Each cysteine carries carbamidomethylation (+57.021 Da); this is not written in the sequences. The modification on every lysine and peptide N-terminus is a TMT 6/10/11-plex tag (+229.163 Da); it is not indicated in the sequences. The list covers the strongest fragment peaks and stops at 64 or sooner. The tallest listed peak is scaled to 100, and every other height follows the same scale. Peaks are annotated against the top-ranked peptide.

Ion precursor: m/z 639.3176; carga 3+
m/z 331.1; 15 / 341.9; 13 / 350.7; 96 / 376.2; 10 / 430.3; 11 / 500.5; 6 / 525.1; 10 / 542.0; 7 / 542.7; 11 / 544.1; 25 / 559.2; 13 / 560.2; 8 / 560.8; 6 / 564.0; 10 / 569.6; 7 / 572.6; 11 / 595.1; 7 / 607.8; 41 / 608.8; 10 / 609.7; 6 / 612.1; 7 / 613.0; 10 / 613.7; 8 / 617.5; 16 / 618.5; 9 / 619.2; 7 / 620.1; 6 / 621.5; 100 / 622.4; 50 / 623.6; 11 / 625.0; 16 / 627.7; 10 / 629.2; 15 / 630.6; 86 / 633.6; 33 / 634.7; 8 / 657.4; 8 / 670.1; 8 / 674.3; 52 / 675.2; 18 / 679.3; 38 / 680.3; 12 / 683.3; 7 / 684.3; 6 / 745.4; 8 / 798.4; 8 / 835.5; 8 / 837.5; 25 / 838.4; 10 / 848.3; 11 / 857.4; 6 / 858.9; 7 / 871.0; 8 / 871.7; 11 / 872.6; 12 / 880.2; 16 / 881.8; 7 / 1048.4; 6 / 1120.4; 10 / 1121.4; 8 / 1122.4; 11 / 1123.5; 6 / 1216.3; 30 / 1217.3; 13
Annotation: 629.2 [y5]; 350.7 [y6++]; 621.5 [y10++]; 679.3 [y11++]; 559.2 [b3]; 674.3 [b4]; 871.7 [b13++]; 525.1 [y4-NH3]; 683.3 [y6-NH3]; 331.1 [y2 or b1]; 675.2 [b4 iso1]
Best match: TLDDYYTDASPNRR, 99%
Mods: only the fixed ones
Formula: C79[13C]4H127N22[15N]O29
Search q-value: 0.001

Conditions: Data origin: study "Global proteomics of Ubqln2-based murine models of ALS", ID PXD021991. Organisms in this study: Homo sapiens and Mus musculus. Experimental condition: material: hippocampus; tmt channels: Ubqln2 knockout and wild type littermates mixed; method: TMT10-plex SPS-MS3, Orbitrap Fusion; fraction: 12. The enzyme used for digestion was trypsin. Note that fragmentation was by CID. Fragment masses are of low resolution, good to about 0.5 m/z.